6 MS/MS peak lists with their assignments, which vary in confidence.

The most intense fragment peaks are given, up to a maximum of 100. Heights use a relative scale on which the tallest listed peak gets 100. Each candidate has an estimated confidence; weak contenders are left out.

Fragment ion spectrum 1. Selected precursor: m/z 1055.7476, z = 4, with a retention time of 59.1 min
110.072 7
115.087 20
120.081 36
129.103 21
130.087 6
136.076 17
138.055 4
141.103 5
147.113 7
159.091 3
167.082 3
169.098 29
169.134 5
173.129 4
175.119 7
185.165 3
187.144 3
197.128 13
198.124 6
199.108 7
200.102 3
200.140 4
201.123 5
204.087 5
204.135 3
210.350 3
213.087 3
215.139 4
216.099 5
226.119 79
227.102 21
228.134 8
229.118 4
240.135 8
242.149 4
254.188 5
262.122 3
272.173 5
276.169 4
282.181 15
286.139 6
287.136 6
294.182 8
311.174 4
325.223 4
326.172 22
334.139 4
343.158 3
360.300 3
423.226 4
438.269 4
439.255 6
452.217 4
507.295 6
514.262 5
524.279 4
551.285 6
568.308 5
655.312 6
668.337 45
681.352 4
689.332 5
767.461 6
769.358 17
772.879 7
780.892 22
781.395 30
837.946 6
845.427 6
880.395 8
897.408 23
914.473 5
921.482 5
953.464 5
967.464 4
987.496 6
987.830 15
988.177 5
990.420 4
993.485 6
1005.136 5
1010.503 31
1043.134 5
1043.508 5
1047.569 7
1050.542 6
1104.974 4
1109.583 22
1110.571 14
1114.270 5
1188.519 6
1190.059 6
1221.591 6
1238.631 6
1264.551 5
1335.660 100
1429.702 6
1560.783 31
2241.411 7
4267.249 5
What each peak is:
- 147.113: y1
- 294.182: y2
- 423.226: y3
- 524.279: y4
- 655.312: y5
- 769.358: y6
- 897.408: y7
- 1010.503: y8
- 1109.583: y9
- 1238.631: y10
- 1335.660: y11
- 668.337: y11(2+)
- 1560.783: y13
- 780.892: y13(2+)
- 921.482: y16(2+)
- 129.103: y1-H2O
- 130.087: y1-NH3
- 880.395: y7-NH3
- 993.485: y8-NH3
- 1221.591: y10-NH3
- 240.135: internal APA
- 282.181: internal PAL
- 286.139: internal VGE
- 287.136: internal SQA
- 326.172: internal PEV
- 334.139: internal GEF
- 439.255: internal PEVI
- 452.217: internal PQPE
- 507.295: internal PALPQ
- 551.285: internal PQPEV
- 120.081: imm F
- 781.395: y13(2+) M+1
Candidates, best first:
1. M[+15.9949]DSC[+57.0215]PVVGEFPC[+57.0215]QNDINLSQAPALPQPEVIQNMTEFK (prob. 90%)
Mods: oxidation on M1, carbamidomethylation on C4 and carbamidomethylation on C12
Cleavages seen: 13 of 36

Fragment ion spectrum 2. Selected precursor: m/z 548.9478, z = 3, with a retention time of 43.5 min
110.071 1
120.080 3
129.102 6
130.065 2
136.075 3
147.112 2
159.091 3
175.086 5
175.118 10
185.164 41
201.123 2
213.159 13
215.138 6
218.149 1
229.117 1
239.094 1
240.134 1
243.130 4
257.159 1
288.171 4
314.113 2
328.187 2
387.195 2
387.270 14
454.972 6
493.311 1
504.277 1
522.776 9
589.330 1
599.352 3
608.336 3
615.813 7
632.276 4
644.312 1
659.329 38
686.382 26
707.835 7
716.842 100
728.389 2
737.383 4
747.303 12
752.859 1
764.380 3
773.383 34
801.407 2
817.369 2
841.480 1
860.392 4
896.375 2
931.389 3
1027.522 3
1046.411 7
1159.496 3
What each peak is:
- 175.118: y1
- 387.270: y3
- 589.330: y5
- 686.382: y6
- 801.407: y7
- 522.776: y9(2+)
- 615.813: y10(2+)
- 659.329: y11(2+)
- 716.842: y12(2+)
- 773.383: y13(2+)
- 213.159: b2
- 328.187: b3
- 257.159: y2-NH3
- 1027.522: y9-NH3
- 707.835: y12-H2O(2+)
- 764.380: y13-H2O(2+)
- 185.164: a2
- 201.123: internal LD-CO
- 229.117: internal LD
- 159.091: imm W
Candidates, best first:
1. VLDSWSRDPSDLVR (prob. 99%)
Mods: none
Cleavages seen: 10 of 13

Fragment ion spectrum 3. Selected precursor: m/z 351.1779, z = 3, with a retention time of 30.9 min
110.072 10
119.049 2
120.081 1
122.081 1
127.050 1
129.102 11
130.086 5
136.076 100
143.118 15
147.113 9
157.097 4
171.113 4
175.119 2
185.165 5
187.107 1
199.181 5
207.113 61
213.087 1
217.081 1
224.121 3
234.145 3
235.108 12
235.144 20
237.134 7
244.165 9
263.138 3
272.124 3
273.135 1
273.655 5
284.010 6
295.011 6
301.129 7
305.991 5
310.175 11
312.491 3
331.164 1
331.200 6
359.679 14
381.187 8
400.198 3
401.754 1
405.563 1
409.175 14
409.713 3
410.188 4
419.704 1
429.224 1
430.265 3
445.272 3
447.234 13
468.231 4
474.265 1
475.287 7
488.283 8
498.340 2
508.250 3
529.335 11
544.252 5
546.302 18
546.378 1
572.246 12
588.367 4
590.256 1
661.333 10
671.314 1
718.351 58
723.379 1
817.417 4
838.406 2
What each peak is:
- 147.113: y1
- 310.175: y2
- 447.234: y3
- 224.121: y3(2+)
- 546.302: y4
- 273.655: y4(2+)
- 661.333: y5
- 718.351: y6
- 359.679: y6(2+)
- 817.417: y7
- 235.108: b2
- 129.102: y1-H2O
- 130.086: y1-NH3
- 429.224: y3-H2O
- 207.113: a2
- 157.097: internal VG
- 235.144: internal YV-CO
- 237.134: internal VH
- 263.138: internal YV
- 272.124: internal VGD
- 273.135: internal HY-CO
- 301.129: internal HY
- 400.198: internal VHY
- 110.072: imm H
- 136.076: imm Y
Candidates, best first:
1. AYVGDVHYK (prob. 99%)
Mods: none
Cleavages seen: 7 of 8

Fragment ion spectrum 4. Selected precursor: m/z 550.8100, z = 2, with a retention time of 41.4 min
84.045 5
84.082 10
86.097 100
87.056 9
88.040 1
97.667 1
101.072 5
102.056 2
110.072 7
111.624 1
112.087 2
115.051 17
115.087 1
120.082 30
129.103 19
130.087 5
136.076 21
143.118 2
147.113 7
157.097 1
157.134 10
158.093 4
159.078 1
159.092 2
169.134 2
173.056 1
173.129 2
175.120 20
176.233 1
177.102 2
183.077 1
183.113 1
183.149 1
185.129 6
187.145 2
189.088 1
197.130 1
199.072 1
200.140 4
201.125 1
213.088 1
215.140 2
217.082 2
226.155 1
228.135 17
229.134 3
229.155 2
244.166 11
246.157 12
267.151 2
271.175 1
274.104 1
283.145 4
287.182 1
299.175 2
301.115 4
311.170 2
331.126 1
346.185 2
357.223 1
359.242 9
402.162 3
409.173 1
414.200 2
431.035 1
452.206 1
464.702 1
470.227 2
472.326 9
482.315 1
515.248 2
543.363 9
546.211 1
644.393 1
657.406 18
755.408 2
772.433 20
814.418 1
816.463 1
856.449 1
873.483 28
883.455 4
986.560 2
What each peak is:
- 175.120: y1
- 246.157: y2
- 359.242: y3
- 472.326: y4
- 543.363: y5
- 657.406: y6
- 772.433: y7
- 873.483: y8
- 986.560: y9
- 115.051: b1
- 228.135: b2
- 158.093: y1-NH3
- 755.408: y7-NH3
- 856.449: y8-NH3
- 311.170: b3-H2O
- 87.056: a1
- 200.140: a2
- 157.134: internal AL-CO
- 185.129: internal AL
- 187.145: internal LT-CO
- 189.088: internal TD-CO
- 197.130: internal LT-H2O
- 199.072: internal TD-H2O
- 215.140: internal LT
- 217.082: internal TD
- 299.175: internal NAL
- 301.115: internal DNA
- 331.126: internal TDN
- 402.162: internal TDNA
- 414.200: internal DNAL
- 86.097: imm L/I
- 88.040: imm D
- 112.087: imm R-NH3
Candidates, best first:
1. [+43.0058]-ALTDNALIAR (prob. 90%)
Mods: carbamylation on the N-terminus
Cleavages seen: 9 of 9

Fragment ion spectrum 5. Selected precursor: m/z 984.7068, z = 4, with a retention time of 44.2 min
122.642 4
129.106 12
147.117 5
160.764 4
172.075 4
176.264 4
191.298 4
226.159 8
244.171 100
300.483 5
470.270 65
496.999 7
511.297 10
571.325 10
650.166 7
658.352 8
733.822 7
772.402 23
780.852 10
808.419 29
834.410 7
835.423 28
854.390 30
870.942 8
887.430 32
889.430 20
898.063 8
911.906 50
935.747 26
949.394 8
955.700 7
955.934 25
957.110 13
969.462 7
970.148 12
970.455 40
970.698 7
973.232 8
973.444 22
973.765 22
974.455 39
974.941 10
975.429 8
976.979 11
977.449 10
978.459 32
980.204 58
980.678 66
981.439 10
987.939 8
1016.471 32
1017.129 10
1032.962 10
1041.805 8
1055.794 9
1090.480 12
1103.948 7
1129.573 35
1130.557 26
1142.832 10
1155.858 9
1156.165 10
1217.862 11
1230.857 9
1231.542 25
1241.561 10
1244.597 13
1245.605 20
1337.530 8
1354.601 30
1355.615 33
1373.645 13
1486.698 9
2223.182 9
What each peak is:
- 244.171: y2
- 470.270: y4
- 658.352: y6
- 772.402: y7
- 887.430: y8
- 1016.471: y9
- 1244.597: y11
- 1373.645: y12
- 1486.698: y13
- 975.429: y25(3+)
- 1017.129: b25(3+)
- 1231.542: b31(3+)
- 1355.615: y12-H2O
- 980.204: p-H2O(4+)
- 1245.605: y11 M+1
Candidates, best first:
1. [+42.0106]-LKTLKDDRNGDFSENRDC[+57.0215]DKLEDLEDNSTPEPK (prob. 60%)
2. none of these (prob. 40%)

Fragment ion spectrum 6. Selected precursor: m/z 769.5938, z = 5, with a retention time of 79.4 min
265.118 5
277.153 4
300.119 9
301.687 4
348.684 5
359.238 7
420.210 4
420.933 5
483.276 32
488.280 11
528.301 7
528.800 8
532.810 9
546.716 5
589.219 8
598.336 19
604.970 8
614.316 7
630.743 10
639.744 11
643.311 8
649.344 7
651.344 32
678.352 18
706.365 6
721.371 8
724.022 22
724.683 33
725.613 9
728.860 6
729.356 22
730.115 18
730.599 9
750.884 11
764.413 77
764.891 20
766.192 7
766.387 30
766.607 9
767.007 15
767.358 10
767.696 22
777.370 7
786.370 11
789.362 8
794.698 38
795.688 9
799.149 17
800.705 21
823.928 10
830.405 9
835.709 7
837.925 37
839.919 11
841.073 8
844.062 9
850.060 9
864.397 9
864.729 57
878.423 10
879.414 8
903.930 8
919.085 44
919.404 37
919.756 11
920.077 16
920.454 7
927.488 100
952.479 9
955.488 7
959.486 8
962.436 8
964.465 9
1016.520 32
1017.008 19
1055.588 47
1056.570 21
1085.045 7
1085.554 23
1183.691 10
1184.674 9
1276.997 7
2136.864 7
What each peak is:
- 359.238: y3
- 488.280: y4
- 651.344: y5
- 927.488: y7
- 1055.588: y8
- 528.301: y8(2+)
- 1183.691: y9
- 1016.520: y16(2+)
- 1085.045: y17(2+)
- 483.276: b8(2+)
- 532.810: b9(2+)
- 598.336: b10(2+)
- 678.352: b11(2+)
- 728.860: b12(2+)
- 837.925: b14(2+)
- 724.022: b18(3+)
- 800.705: b20(3+)
- 528.800: y8(2+) M+1
- 729.356: b12(2+) M+1
- 1085.554: y17(2+) M+1
Candidates, best first:
1. RLVRPEVDVMC[+57.0215]TAFHDNEETFLKKYLYEIAR via the M+1 peak (prob. 90%)
Mods: carbamidomethylation on C11
Cleavages seen: 15 of 30

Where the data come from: This sample is of Homo sapiens origin. Fragmented using HCD.